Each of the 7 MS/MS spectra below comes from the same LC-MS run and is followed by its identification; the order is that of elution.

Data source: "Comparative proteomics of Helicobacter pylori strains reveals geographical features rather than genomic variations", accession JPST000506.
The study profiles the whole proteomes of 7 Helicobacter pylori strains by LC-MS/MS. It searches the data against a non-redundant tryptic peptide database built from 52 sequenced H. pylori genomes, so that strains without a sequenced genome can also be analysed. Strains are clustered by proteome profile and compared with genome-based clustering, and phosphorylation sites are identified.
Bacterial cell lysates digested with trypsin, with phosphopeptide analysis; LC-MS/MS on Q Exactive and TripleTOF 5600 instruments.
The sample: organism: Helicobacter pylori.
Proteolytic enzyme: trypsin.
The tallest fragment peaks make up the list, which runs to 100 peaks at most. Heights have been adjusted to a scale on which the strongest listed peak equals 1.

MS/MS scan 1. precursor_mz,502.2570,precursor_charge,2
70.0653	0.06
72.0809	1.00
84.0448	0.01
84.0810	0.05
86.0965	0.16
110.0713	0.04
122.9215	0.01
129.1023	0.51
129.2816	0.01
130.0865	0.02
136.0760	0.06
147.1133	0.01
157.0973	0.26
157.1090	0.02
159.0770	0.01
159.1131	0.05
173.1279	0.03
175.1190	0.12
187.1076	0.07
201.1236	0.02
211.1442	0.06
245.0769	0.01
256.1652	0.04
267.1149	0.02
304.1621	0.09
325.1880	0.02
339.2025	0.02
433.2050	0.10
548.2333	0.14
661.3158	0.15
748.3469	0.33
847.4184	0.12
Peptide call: GVVSIDEER 99%
Mods: none
Elemental formula: C41H70N12O17
Theoretical neutral mass: 1002.4982 Da
Backbone bonds with an ion: 7 of 8
Matched peaks: 72.08: imm. V | 84.04: imm. E-18 | 86.10: imm. L/I | 129.10: a2 | 157.10: b2 | 157.11: y1-18 | 159.11: int VS-28 | 173.13: int SI-28 | 175.12: y1 | 187.11: int VS | 201.12: int SI | 245.08: int DE | 256.17: b3 | 304.16: y2 | 325.19: b4-18 | 433.21: y3 | 548.23: y4 | 661.32: y5 | 748.35: y6 | 847.42: y7

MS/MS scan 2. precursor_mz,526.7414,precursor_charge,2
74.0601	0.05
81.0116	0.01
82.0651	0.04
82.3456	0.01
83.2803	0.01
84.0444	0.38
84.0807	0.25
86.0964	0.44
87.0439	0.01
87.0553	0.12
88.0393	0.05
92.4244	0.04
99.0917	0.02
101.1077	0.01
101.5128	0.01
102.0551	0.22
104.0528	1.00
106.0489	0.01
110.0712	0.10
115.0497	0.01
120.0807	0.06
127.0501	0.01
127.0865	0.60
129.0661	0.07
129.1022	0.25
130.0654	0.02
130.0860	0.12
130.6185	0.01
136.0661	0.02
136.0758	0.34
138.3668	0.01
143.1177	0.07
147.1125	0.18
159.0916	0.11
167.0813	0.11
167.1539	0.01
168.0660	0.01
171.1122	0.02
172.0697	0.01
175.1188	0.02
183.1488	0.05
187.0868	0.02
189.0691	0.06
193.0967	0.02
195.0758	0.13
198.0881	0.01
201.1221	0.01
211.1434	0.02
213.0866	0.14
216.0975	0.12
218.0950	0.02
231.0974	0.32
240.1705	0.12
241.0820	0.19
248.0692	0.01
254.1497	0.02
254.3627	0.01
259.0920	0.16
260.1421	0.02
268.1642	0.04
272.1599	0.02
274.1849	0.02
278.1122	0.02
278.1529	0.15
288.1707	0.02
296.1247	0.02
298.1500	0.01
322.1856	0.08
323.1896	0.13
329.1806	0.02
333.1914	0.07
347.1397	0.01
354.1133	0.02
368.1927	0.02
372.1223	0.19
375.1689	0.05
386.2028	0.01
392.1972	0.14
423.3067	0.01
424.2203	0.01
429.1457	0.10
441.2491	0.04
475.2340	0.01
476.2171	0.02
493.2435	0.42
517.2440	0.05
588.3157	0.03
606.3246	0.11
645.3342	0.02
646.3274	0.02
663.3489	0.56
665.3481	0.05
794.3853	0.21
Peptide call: EEMGLTNMK 99%
Mods: none
Elemental formula: C42H73N11O16S2
Theoretical neutral mass: 1051.4678 Da
Backbone bonds with an ion: 7 of 8
Taxon: Helicobacter pylori
Matched peaks: 74.06: imm. T | 84.04: imm. E-18 | 84.08: imm. K-17 | 86.10: imm. L/I | 87.06: imm. N | 101.11: imm. K | 102.06: a1 | 104.05: imm. M | 129.10: y1-18 | 130.09: y1-17 | 143.12: int GL-28 | 147.11: y1 | 171.11: int GL | 189.07: int MG | 198.09: int TN-18 | 216.10: int TN | 231.10: a2 | 241.08: b2-18 | 254.15: int GLT-18 | 259.09: b2 | 260.14: y2-18 | 272.16: int GLT | 278.15: y2 | 329.18: int LTN | 347.14: int TNM | 372.12: b3-18 | 375.17: y3-17 | 386.20: int GLTN | 392.20: y3 | 429.15: b4-18 | 475.23: y4-18 | 476.22: y4-17 | 493.24: y4 | 588.32: y5-18 | 606.32: y5 | 645.33: y6-18 | 646.33: y6-17 | 663.35: y6 | 794.39: y7

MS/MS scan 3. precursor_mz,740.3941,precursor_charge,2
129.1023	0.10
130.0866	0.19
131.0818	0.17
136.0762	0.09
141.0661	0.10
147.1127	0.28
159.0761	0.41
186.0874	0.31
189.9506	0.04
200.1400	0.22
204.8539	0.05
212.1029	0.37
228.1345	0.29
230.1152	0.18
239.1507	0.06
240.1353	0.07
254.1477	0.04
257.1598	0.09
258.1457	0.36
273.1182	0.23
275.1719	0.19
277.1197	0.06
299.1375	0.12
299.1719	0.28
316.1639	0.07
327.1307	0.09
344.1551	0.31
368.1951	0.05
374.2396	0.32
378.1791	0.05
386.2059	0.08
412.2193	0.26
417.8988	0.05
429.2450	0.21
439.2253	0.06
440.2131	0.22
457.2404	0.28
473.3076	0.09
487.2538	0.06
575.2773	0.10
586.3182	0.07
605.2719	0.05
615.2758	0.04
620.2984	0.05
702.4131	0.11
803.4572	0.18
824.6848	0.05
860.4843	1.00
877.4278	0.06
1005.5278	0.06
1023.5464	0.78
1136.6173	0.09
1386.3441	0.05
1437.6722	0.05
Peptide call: ASANLYGTTQVVQK 99%
Mods: none
Elemental formula: C64H106N18O22
Theoretical neutral mass: 1478.7729 Da
Backbone bonds with an ion: 11 of 13
Matched peaks: 129.10: y1-18 | 130.09: y1-17 | 131.08: a2 | 136.08: imm. Y | 141.07: b2-18 | 147.11: y1 | 159.08: b2 | 186.09: int AN | 200.14: int NL-28 | 212.10: b3-18 | 228.13: int NL | 230.12: b3 | 257.16: y2-18 | 258.15: y2-17 | 273.12: int SAN | 275.17: y2 | 299.17: int ANL | 316.16: a4 | 327.13: b4-17 | 344.16: b4 | 374.24: y3 | 386.21: int SANL | 429.25: a5 | 439.23: b5-18 | 440.21: b5-17 | 457.24: b5 | 473.31: y4 | 620.30: b6 | 702.41: y6 | 803.46: y7 | 860.48: y8 | 1005.53: y9-18 | 1023.55: y9

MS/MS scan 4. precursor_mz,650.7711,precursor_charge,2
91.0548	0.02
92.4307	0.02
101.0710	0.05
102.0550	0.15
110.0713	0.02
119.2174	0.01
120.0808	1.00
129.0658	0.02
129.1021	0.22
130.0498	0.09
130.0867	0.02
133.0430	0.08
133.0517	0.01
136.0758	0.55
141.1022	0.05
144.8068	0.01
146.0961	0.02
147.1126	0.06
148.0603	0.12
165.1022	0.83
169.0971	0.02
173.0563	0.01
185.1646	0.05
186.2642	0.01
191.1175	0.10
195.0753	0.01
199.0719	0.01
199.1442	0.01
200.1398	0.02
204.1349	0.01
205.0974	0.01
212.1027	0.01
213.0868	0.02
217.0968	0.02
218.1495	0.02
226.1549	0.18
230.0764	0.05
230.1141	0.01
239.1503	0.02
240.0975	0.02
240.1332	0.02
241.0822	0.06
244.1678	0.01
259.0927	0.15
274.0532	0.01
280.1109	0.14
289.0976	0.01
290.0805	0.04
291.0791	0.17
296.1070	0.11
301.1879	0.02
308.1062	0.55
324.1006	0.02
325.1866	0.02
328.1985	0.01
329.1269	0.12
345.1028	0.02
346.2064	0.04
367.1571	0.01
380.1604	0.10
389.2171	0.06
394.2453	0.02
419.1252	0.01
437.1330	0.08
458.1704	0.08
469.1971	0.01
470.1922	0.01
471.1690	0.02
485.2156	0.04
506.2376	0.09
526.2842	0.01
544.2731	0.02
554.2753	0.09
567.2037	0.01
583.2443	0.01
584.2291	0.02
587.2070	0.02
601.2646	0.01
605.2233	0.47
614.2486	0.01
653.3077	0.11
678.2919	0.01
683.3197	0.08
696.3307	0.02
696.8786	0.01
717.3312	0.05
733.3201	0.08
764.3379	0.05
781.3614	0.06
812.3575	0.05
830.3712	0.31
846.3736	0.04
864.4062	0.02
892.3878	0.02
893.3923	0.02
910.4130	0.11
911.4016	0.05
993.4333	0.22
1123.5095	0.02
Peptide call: FC(cam)YPKPAC(cam)EE 99%
Mods: carbamidomethylation on C2 and carbamidomethylation on C8
Elemental formula: C57H81N13O18S2
Theoretical neutral mass: 1299.5264 Da
Backbone bonds with an ion: 6 of 9
Matched peaks: 102.06: imm. E | 120.08: imm. F | 130.05: y1-18 | 133.04: imm. C(cam) | 136.08: imm. Y | 141.10: int PA-28 | 148.06: y1 | 169.10: int PA | 226.15: int PK | 259.09: y2-18 | 280.11: a2 | 290.08: int C(cam)E | 296.11: int C(cam)Y-28 | 308.11: b2 | 324.10: int C(cam)Y | 329.13: int PAC(cam) | 389.22: int YPK | 394.25: int PKPA | 419.13: y3-18 | 437.13: y3 | 458.17: int PAC(cam)E | 471.17: b3 | 554.28: int PKPAC(cam) | 587.21: y5-18 | 605.22: y5 | 683.32: int PKPAC(cam)E | 733.32: y6 | 812.36: y7-18 | 830.37: y7 | 864.41: b7 | 993.43: y8

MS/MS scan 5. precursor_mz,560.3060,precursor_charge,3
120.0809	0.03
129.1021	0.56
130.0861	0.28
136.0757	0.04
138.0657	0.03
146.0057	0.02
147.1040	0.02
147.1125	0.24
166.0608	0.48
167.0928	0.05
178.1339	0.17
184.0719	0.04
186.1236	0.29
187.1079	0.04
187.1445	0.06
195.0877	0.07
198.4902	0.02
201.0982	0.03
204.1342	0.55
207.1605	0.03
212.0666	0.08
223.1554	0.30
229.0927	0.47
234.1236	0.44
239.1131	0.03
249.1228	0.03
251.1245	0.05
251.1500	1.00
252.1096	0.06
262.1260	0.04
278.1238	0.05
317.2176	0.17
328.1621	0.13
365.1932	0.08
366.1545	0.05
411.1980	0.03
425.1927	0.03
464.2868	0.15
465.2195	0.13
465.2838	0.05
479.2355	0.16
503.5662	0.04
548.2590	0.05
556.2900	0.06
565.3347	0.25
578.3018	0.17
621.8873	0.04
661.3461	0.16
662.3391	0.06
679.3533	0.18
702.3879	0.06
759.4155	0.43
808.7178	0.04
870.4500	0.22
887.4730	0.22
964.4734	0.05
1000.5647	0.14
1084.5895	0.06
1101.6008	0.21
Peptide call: LHNNVTLQGHTFIGK 99%
Mods: none
Elemental formula: C75H119N23O21
Theoretical neutral mass: 1677.8951 Da
Backbone bonds with an ion: 13 of 14
Taxon: Helicobacter pylori
Matched peaks: 120.08: imm. F | 129.10: y1-18 | 130.09: y1-17 | 147.11: y1 | 167.09: int GH-28 | 186.12: y2-18 | 187.11: y2-17 | 195.09: int GH | 201.10: int NN-28 | 204.13: y2 | 223.16: a2 | 229.09: int NN | 239.11: int HT | 249.12: int TF | 251.15: b2 | 252.11: int HN | 317.22: y3 | 328.16: int NNV | 365.19: b3 | 366.15: int HNN | 464.29: y4 | 465.22: int HNNV | 479.24: b4 | 565.33: y5 | 578.30: b5 | 661.35: b6-18 | 679.35: b6 | 702.39: y6 | 759.42: y7 | 870.45: y8-17 | 887.47: y8 | 1000.56: y9 | 1101.60: y10

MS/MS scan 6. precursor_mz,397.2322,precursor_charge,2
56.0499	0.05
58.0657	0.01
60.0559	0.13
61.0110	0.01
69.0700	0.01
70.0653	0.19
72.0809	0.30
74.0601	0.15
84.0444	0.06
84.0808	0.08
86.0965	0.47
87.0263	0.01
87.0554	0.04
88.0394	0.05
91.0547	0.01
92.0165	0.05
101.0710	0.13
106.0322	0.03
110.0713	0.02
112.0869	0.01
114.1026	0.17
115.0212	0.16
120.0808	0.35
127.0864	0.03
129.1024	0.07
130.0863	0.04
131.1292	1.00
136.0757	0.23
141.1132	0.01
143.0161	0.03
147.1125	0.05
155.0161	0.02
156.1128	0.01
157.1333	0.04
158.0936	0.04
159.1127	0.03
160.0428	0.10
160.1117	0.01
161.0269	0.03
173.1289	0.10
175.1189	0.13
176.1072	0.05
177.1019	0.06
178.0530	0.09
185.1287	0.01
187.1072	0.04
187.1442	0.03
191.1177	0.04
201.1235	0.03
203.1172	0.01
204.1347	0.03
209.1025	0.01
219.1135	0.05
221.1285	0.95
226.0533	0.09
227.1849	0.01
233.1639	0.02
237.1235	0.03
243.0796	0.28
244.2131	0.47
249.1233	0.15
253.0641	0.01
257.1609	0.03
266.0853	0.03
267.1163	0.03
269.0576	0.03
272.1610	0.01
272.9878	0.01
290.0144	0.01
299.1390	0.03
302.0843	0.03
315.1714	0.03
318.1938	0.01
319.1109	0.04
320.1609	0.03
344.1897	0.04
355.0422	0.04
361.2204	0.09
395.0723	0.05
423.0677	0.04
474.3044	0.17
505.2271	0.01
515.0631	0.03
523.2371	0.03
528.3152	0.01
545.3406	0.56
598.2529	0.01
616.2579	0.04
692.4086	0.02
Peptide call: TFALSVR 98%
Mods: none
Elemental formula: C36H60N10O10
Theoretical neutral mass: 792.4494 Da
Backbone bonds with an ion: 5 of 6
Matched peaks: 72.08: imm. V | 74.06: a1 | 86.10: imm. L/I | 112.09: imm. R-17 | 120.08: imm. F | 157.13: int AL-28 | 158.09: y1-17 | 159.11: int SV-28 | 173.13: int LS-28 | 175.12: y1 | 185.13: int AL | 187.11: int SV | 191.12: int FA-28 | 201.12: int LS | 219.11: int FA | 221.13: a2 | 249.12: b2 | 257.16: y2-17 | 272.16: int ALS | 320.16: b3 | 344.19: y3-17 | 361.22: y3 | 474.30: y4 | 528.32: y5-17 | 545.34: y5 | 692.41: y6

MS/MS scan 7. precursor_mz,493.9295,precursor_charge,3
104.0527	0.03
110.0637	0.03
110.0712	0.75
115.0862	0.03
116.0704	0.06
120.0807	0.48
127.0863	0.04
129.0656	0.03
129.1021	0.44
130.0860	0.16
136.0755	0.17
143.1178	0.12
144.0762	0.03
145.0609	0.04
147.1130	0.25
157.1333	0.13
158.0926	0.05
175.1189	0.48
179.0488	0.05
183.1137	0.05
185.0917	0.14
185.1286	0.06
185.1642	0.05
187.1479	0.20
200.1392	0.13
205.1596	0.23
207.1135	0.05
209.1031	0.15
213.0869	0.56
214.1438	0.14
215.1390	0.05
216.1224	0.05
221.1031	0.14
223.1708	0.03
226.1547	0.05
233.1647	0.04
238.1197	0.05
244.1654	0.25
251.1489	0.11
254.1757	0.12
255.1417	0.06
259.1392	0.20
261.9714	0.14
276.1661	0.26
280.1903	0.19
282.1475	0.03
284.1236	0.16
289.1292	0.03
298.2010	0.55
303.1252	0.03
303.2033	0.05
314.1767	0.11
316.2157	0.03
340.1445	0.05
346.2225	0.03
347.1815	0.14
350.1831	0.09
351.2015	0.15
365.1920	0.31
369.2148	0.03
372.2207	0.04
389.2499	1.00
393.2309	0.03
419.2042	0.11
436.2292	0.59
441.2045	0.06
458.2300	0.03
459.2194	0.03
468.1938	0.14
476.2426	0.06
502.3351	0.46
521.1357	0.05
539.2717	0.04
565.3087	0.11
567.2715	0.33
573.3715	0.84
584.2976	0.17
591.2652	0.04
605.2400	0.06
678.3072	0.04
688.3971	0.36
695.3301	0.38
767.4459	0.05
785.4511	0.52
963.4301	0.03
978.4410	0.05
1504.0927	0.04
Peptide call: NIHAMQPDAIITR 99%
Mods: none
Elemental formula: C63H106N20O19S
Theoretical neutral mass: 1478.7664 Da
Backbone bonds with an ion: 10 of 12
Taxon: Helicobacter pylori
Matched peaks: 104.05: imm. M | 110.07: imm. H | 157.13: int AI-28 | 158.09: y1-17 | 175.12: y1 | 185.09: int PD-28 | 185.13: int AI | 200.14: a2 | 209.10: int HA | 213.09: int PD | 215.14: int IT | 251.15: int IH | 259.14: y2-17 | 276.17: y2 | 284.12: int PDA | 340.14: int HAM | 347.18: b3-18 | 365.19: b3 | 372.22: y3-17 | 389.25: y3 | 393.23: y7^2 | 419.20: b4-17 | 436.23: b4 | 502.34: y4 | 539.27: a5 | 567.27: b5 | 573.37: y5 | 678.31: b6-17 | 688.40: y6 | 695.33: b6 | 767.45: y7-18 | 785.45: y7 | 978.44: b9